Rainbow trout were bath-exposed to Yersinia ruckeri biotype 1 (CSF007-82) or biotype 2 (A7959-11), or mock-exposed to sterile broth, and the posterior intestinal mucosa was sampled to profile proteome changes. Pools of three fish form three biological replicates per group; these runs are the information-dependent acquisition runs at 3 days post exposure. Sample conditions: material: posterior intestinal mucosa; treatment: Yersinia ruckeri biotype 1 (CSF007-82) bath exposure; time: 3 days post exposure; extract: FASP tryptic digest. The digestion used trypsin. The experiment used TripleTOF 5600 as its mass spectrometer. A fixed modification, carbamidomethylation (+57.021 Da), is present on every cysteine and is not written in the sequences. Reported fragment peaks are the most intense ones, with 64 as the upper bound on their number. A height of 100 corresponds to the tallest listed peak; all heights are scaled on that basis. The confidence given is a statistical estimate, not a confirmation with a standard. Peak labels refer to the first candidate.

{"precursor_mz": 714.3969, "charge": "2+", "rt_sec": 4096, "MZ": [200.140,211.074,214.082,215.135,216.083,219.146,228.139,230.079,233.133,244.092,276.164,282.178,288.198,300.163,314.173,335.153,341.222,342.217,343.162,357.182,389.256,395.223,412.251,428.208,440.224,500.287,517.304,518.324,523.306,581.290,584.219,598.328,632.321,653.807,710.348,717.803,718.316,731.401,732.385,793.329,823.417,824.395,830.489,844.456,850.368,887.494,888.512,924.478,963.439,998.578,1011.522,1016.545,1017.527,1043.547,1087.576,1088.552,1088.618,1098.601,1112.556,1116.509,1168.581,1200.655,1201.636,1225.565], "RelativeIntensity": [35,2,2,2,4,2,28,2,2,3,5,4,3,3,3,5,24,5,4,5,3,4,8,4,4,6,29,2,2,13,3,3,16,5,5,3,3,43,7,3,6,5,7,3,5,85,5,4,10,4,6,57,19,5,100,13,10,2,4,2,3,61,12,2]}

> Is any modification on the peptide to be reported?
Nope.

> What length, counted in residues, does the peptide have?
13 residues long.

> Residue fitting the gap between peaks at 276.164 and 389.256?
The match is leucine or isoleucine (L/I): gap 113.092, residue mass 113.084.

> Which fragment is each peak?
276.16 -> y2; 389.26 -> y3; 517.30 -> y4; 731.40 -> y6; 830.49 -> y7; 887.49 -> y8; 1016.55 -> y9; 1087.58 -> y10; 1200.66 -> y11; 341.22 -> b3; 412.25 -> b4; 598.33 -> b6; 500.29 -> y4-NH3; 395.22 -> b4-NH3; 581.29 -> b6-NH3; 200.14 -> a2; 244.09 -> int(DQ); 314.17 -> int(LAE); 343.16 -> int(VDQ)

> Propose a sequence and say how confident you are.
NLLAEGVVDQLTR
Probability: 99%
Competing matches: nothing close

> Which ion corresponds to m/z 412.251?
Ion b4 is the peak at m/z 412.251: the first 4 residues (NLLA), charge 1+.